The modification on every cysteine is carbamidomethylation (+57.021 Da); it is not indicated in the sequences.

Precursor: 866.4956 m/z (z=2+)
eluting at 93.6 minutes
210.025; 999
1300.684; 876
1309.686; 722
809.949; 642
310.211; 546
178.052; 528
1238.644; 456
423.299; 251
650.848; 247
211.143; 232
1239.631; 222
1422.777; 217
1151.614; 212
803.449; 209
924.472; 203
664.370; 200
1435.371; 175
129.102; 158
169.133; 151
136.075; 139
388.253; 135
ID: IPVIASGGIHNLGDIQK
Estimated probability: 99%
Mods: none | Monoisotopic mass: 1730.9679 Da | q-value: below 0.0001 | Organism: Pseudomonas aeruginosa | Residues the ladder does not order: G7-I9, H10-D14, I15-K17
Peak labels: 388.253 is y3, 924.472 is y8, 1151.614 is y11, 1238.644 is y12, 1309.686 is y13, 1422.777 is y14, 809.949 is y16(2+), 211.143 is b2, 310.211 is b3, 423.299 is b4, 129.102 is y1-H2O

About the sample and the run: Organism(s): Pseudomonas aeruginosa PAO1. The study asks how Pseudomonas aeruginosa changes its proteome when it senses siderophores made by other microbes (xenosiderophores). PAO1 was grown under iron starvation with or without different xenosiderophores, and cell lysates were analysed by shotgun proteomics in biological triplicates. Sample details: strain: PAO1; material: cell lysate; medium: iron-starvation medium. Proteins were subjected to digestion with trypsin. These spectra were measured on Q Exactive.